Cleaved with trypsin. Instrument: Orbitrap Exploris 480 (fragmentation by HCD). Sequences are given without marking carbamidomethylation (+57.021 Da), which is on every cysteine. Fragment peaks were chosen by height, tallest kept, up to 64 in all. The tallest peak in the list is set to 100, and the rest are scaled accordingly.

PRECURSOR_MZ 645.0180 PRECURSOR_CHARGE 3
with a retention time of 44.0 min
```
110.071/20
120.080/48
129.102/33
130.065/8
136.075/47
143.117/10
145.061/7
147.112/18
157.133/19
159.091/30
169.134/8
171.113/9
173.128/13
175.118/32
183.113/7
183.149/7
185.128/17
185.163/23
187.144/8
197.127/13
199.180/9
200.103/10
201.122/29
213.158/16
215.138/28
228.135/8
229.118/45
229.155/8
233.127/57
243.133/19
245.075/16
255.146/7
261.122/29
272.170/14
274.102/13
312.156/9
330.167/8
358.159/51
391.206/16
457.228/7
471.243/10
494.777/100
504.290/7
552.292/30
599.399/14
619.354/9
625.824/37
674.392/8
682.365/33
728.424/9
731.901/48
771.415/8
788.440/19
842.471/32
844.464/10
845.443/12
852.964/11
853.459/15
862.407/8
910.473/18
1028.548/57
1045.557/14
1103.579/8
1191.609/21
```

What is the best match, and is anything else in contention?
IDEIVIFN(deam)SLGSEAIRR - 0.98

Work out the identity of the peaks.
120.080 = imm(F), 143.117 = internal LG-CO, 145.061 = internal GS, 157.133 = internal AI-CO, 171.113 = internal LG, 175.118 = y1, 185.128 = internal AI, 185.163 = internal IV-CO, 201.122 = a2, 213.158 = internal IV, 215.138 = internal EI-CO, 229.118 = b2, 243.133 = internal EI, 245.075 = internal DE, 274.102 = internal GSE, 330.167 = a3, 358.159 = b3, 457.228 = internal DEIV, 471.243 = b4, 494.777 = y9++, 552.292 = y10++, 625.824 = y11++, 682.365 = y12++, 731.901 = y13++, 771.415 = y7-NH3, 788.440 = y7, 852.964 = y15++, 853.459 = y15++ 13C, 910.473 = y16++, 1103.579 = y10

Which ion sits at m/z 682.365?
Peak at m/z 682.365, assigned y12++: the last 12 residues (IFNSLGSEAIRR), charge 2+.